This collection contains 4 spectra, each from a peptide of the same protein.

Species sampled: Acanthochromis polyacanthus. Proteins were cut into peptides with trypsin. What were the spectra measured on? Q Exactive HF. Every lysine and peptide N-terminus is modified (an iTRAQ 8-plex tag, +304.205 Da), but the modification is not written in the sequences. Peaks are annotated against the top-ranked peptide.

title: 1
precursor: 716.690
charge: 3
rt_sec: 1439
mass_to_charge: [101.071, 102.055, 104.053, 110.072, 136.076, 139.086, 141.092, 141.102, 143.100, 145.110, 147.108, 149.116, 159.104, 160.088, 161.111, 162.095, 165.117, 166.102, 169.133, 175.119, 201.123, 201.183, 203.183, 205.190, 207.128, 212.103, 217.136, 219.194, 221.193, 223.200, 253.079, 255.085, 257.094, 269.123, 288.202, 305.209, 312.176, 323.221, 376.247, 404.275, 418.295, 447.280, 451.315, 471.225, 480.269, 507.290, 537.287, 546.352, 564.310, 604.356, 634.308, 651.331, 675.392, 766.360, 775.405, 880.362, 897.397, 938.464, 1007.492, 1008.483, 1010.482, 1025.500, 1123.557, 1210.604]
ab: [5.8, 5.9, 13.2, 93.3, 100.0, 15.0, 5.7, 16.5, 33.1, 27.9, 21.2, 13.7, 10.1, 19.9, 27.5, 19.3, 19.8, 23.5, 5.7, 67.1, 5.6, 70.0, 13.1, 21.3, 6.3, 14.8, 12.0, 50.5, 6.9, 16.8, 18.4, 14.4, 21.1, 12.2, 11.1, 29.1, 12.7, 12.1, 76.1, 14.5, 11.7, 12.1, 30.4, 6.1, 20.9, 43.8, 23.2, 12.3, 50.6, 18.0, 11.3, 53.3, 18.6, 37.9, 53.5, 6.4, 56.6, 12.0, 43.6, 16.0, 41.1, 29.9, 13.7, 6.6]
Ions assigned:
* 175.12 = y1 +R
* 312.18 = y2 +H
* 480.27 = y4 +PA
* 537.29 = y5 +G
* 651.33 = y6 +N
* 766.36 = y7 +D
* 897.40 = y8 +M
* 1010.48 = y9 +I
* 1123.56 = y10 +I
* 1210.60 = y11 +S
* 376.25 = b1 +A
* 507.29 = b2 +M
* 564.31 = b3 +G
* 775.41 = b5 +PN
* 938.46 = b6 +Y
* 1025.50 = b7 +S
* 634.31 = y6-NH3
* 880.36 = y8-NH3
* 1007.49 = b7-H2O
* 1008.48 = b7-NH3
* 201.12 = SI internal
* 212.10 = PN internal
* 269.12 = GPN internal
* 104.05 = imm. M
* 110.07 = imm. H
* 136.08 = imm. Y
* 305.21 = tag ion
Suggested sequence: AMGPNYSIIMDNGPAHR, 0.99

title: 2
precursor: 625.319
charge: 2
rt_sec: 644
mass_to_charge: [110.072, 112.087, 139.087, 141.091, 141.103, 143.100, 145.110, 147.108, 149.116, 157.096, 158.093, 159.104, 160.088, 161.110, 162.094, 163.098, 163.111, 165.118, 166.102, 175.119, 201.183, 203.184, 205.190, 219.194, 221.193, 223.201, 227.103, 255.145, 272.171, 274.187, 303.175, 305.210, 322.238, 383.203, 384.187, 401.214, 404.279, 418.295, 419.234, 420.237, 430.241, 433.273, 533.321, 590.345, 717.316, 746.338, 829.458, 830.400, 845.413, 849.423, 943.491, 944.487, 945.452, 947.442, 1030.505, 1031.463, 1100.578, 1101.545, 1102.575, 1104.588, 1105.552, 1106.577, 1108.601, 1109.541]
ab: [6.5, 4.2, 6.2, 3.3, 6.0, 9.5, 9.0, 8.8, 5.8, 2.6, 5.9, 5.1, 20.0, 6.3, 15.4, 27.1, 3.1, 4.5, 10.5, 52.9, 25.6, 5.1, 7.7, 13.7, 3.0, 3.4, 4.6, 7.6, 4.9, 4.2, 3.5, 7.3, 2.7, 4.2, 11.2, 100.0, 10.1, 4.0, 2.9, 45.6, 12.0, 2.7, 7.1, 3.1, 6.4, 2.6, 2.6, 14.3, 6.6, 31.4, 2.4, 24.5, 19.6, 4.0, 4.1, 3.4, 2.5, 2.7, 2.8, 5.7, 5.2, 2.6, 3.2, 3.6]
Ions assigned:
* 175.12 = y1 +R
* 401.21 = y3 +PE
* 717.32 = y7
* 830.40 = y8 +I
* 420.24 = b1 +D
* 533.32 = b2 +I
* 590.35 = b3 +G
* 849.42 = b6 +GSD
* 158.09 = y1-NH3
* 383.20 = y3-H2O
* 384.19 = y3-NH3
* 227.10 = PE internal
* 112.09 = imm. R-NH3
Suggested sequence: DIGGSDPER, 0.99

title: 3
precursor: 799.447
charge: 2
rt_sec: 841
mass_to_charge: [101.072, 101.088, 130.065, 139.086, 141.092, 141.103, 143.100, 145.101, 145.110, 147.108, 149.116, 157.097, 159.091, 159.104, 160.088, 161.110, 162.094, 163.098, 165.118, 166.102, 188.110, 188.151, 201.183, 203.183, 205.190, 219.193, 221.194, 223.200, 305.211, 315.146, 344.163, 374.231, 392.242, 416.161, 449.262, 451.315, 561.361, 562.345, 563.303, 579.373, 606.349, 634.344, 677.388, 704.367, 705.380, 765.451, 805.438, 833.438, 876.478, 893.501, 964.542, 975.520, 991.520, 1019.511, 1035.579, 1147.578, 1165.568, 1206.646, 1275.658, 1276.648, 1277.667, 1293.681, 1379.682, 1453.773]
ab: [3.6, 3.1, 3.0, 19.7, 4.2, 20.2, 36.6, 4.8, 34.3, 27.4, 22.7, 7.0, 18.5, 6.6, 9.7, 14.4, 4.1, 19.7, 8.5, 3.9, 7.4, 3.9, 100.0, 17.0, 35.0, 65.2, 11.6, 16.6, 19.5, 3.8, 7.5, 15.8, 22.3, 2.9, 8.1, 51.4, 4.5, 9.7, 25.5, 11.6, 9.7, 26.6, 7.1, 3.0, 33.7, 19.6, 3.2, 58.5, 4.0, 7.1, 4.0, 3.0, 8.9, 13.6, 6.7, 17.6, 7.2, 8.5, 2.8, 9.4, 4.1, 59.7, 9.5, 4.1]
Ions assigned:
* 451.32 = y1 +K
* 579.37 = y2 +Q
* 765.45 = y3 +W
* 893.50 = y4 +Q
* 964.54 = y5 +A
* 1035.58 = y6 +A
* 1206.65 = y8 +GN
* 392.24 = b1 +S
* 449.26 = b2 +G
* 563.30 = b3 +N
* 634.34 = b4 +A
* 705.38 = b5 +A
* 833.44 = b6 +Q
* 1019.51 = b7 +W
* 1147.58 = b8 +Q
* 561.36 = y2-H2O
* 562.35 = y2-NH3
* 876.48 = y4-NH3
* 606.35 = a4
* 677.39 = a5
* 805.44 = a6
* 991.52 = a7
* 101.07 = imm. Q
* 159.09 = imm. W
* 305.21 = tag ion
Suggested sequence: SGNAAQWQK, 0.99

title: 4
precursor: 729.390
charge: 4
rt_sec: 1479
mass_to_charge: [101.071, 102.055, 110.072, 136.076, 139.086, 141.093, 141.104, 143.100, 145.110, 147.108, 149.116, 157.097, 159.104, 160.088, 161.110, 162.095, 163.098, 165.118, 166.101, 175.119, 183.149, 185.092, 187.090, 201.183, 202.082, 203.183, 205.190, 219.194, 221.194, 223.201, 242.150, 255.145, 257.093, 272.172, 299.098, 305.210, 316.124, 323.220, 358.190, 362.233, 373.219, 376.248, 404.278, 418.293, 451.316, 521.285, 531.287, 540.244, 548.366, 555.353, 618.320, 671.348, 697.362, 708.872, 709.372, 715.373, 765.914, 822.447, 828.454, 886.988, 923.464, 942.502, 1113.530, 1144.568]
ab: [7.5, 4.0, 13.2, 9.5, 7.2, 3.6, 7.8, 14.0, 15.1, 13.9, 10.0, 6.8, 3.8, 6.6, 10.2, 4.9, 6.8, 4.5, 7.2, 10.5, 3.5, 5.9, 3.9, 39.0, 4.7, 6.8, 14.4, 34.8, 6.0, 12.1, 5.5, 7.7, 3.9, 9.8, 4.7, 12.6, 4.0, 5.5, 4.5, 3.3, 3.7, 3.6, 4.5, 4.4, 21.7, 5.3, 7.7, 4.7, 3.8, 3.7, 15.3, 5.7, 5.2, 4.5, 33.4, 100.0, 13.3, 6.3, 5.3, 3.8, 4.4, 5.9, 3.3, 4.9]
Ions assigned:
* 175.12 = y1 +R
* 272.17 = y2 +P
* 373.22 = y3 +T
* 531.29 = y5 +SA
* 618.32 = y6 +S
* 715.37 = y7 +P
* 358.19 = y7^2
* 828.45 = y8 +L
* 942.50 = y9 +N
* 362.23 = b1 +G
* 709.37 = b7^2
* 765.91 = b8^2 +I
* 822.45 = b9^2 +L
* 255.15 = y2-NH3
* 697.36 = y7-H2O
* 316.12 = SNN internal
* 101.07 = imm. Q
* 102.06 = imm. E
* 136.08 = imm. Y
* 305.21 = tag ion
Suggested sequence: GKSEYEDILQSNNLPSSATPR, 0.99

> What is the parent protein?
Zgc:152830 (A0A3Q1FQX3).

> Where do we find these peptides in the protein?
DIGGSDPER (182-190), AMGPNYSIIMDNGPAHR (386-402), SGNAAQWQK (403-411), GKSEYEDILQSNNLPSSATPR (435-455).

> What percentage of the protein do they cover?
56 of 517 residues; coverage 11%.